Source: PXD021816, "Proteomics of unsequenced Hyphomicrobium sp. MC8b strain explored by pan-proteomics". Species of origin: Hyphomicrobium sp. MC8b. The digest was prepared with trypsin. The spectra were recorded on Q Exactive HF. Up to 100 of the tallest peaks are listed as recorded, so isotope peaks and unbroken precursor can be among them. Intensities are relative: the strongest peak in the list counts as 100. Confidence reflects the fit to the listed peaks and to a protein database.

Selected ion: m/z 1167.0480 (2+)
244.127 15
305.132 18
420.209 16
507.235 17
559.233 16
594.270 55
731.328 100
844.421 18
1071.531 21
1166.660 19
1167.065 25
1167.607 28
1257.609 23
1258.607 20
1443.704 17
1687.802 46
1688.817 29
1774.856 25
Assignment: DKEGESPFSVDANLLHSSSEGK - 99%
Calculated mass: 2332.0819 Da | Share of listed intensity explained: 82% | Bond coverage: 11 of 21 | From protein: Argininosuccinate synthase (argG, A0A1I7NT45) | Neutral mass: 2332.081 Da | Order taken from the database: D1-K2, E3-E5, P7-F8, S9-V10, D11-A12, N13-L14, S19-K22
Assigned peaks:
420.209	y4
507.235	y5
594.270	y6
731.328	y7
844.421	y8
1071.531	y10
1257.609	y12
1443.704	y14
1687.802	y16
1774.856	y17
244.127	b2
559.233	b5
1258.607	y12 iso1
1688.817	y16 iso1